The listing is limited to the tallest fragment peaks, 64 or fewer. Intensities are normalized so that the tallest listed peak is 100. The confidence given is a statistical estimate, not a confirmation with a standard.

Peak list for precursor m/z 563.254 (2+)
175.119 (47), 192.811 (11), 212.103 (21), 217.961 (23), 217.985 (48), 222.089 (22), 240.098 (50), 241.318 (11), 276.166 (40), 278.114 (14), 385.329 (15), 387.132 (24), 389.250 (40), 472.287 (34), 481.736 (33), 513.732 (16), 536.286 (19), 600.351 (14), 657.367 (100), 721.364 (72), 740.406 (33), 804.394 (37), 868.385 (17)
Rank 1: EQM(+15.99)GQM(+15.99)LTR
Match confidence: 0.99
Mods: oxidation on M3 and oxidation on M6
Elemental formula: C43H76N14O17S2
Calculated mass: 1124.4954 Da
Cleavages seen: 5 of 8
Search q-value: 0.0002
Protein match: Transcriptional regulator QRICH1 (QRICH1, Q2TAL8)
Protein positions: 748-756
Organism: Homo sapiens
Precursor neutral mass: 1124.493 Da
Stretches of unproven order: E1-M3, G4-Q5
Interpreted peaks: {"175.119": "y(1)", "240.098": "b(2)-H2O", "276.166": "y(2)", "387.132": "b(3)-H2O", "389.250": "y(3)", "472.287": "y(4)-CH4SO", "536.286": "y(4)", "657.367": "y(6)-CH4SO", "721.364": "y(6)"}

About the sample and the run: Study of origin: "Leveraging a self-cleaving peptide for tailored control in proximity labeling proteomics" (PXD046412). The origin of the sample is Homo sapiens. Conditions of this sample: material: cells; extract: streptavidin pull-down of biotinylated proteins. Proteins were cut into peptides with trypsin. The data come from Q Exactive HF. These are deconvoluted peaks, so an ion of higher charge, the precursor included, can appear at its 1+ m/z.